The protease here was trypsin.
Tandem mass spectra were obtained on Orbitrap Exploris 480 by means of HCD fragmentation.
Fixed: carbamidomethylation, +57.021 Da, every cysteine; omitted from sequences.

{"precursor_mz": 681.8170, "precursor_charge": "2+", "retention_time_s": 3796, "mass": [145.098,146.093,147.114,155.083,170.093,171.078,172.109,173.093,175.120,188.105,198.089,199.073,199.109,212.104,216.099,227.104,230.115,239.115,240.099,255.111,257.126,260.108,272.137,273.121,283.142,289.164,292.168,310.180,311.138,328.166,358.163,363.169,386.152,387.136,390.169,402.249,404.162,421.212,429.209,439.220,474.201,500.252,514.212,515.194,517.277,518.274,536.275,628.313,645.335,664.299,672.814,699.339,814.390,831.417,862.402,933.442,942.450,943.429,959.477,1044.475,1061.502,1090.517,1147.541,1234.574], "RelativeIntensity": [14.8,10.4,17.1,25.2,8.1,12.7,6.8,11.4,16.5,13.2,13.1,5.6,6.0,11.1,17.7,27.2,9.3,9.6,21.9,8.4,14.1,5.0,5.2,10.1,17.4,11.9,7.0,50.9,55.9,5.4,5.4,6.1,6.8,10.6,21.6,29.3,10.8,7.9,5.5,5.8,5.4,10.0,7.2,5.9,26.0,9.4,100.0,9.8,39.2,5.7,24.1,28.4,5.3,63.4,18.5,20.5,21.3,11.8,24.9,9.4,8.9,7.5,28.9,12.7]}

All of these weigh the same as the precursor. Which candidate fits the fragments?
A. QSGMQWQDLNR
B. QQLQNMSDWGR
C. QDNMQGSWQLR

QSGMQWQDLNR, candidate A.

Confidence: near certain, 99%
Fragment ions:
mz,ion
831.417,y6
645.335,y5
402.249,y3
1147.541,y9
517.277,y4
959.477,y7
672.814,precursor-H2O(2+)
942.450,y7-NH3
216.099,b2
175.120,y1
188.105,a2
198.089,b2-H2O
1234.574,y10
289.164,y2
404.162,b4
387.136,b4-NH3
273.121,b3
500.252,y4-NH3
628.313,y5-NH3
255.111,b3-H2O
1090.517,y8
514.212,b5-H2O
386.152,b4-H2O
515.194,b5-NH3
199.073,b2-NH3
814.390,y6-NH3
272.137,y2-NH3
260.108,int MQ